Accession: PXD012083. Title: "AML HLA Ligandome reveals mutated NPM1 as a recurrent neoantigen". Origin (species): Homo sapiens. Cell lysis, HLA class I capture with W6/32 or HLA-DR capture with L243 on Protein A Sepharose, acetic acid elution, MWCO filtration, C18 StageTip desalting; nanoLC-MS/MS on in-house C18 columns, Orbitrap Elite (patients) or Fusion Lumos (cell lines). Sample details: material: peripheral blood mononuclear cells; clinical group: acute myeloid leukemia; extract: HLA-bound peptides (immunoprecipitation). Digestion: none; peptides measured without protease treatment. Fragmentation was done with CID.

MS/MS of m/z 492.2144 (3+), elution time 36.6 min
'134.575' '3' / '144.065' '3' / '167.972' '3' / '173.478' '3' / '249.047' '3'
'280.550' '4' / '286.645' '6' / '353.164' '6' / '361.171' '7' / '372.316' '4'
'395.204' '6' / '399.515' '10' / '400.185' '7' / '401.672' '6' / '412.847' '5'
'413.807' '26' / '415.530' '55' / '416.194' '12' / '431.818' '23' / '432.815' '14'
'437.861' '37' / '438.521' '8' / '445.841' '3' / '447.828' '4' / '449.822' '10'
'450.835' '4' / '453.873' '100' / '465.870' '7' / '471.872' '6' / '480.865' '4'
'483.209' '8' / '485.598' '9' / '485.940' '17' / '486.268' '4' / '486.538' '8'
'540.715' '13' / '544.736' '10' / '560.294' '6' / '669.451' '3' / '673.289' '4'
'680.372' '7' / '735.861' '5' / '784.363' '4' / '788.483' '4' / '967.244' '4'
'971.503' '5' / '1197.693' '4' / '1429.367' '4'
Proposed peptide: DDRGSRDYDRGY, good, 90%
PTMs: none; Precursor error: -1.3 ppm; Explained intensity: 22%; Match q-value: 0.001; Source protein: Eukaryotic translation initiation factor 4B (EIF4B, P23588); Neutral mass: 1473.621 Da
Fragment matches: 395.20 (y3) | 401.67 (b7²⁺) | 415.53 (y10³⁺) | 483.21 (b8²⁺) | 486.54 (p-NH3³⁺) | 540.72 (b9²⁺) | 544.74 (y9²⁺) | 673.29 (y5)